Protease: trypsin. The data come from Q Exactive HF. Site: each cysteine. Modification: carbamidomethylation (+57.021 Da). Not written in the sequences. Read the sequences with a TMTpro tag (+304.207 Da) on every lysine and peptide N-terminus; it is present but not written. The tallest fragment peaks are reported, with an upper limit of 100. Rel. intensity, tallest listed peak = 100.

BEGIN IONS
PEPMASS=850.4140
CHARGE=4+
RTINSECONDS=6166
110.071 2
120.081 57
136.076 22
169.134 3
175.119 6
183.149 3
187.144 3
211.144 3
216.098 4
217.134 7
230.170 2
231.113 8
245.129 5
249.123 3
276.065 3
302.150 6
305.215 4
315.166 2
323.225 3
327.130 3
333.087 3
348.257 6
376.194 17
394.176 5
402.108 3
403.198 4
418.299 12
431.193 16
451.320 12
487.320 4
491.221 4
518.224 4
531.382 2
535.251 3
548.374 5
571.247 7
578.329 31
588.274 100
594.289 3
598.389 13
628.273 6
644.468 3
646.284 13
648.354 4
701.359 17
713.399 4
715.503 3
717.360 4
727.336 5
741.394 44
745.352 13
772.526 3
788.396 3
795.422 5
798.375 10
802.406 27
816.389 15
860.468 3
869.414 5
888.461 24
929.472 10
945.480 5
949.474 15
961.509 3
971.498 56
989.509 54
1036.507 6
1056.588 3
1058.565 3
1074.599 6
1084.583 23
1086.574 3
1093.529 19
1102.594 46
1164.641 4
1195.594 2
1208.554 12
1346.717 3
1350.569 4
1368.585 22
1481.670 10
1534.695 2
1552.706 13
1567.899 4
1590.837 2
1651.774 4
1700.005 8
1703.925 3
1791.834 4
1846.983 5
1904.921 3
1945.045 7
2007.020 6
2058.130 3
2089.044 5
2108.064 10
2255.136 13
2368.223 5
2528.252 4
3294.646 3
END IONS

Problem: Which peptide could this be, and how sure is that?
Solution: LCYFTLPFGESQVAICDGSFTIPDNSR (prob. 0.99)

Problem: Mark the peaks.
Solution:
y1+ +R 175.119
y3+ +NS 376.194
y4+ +D 491.221
y5+ +P 588.274
y6+ +I 701.359
y7+ +T 802.406
y8+ +F 949.474
y9+ +S 1036.507
y10+ +G 1093.529
y11+ +D 1208.554
y12+ +C 1368.585
y13+ +I 1481.670
y14+ +A 1552.706
y15+ +V 1651.774
b1+ +L 418.299
b2+ +C 578.329
b3+ +Y 741.394
b4+ +F 888.461
b5+ +T 989.509
b6+ +L 1102.594
b8+ +PF 1346.717
y5-NH3+ 571.247
y12-H2O+ 1350.569
y14-H2O+ 1534.695
b5-H2O+ 971.498
b6-H2O+ 1084.583
a3+ 713.399
a4+ 860.468
a5+ 961.509
a6+ 1074.599
int(LP-CO) 183.149
int(LP) 211.144
int(SQ) 216.098
int(PF-CO) 217.134
int(FT-H2O) 231.113
int(PF) 245.129
int(FT) 249.123
int(CD) 276.065
int(PFG) 302.150
int(SQV) 315.166
int(PDN) 327.130
int(CDG) 333.087
int(PFGE) 431.193
int(PFGES) 518.224
int(PFGESQ) 646.284
immonium F 120.081
immonium Y 136.076
whole tag 305.215

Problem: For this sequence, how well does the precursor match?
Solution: The m/z calculates to 850.4144, so the error is -0.4 ppm.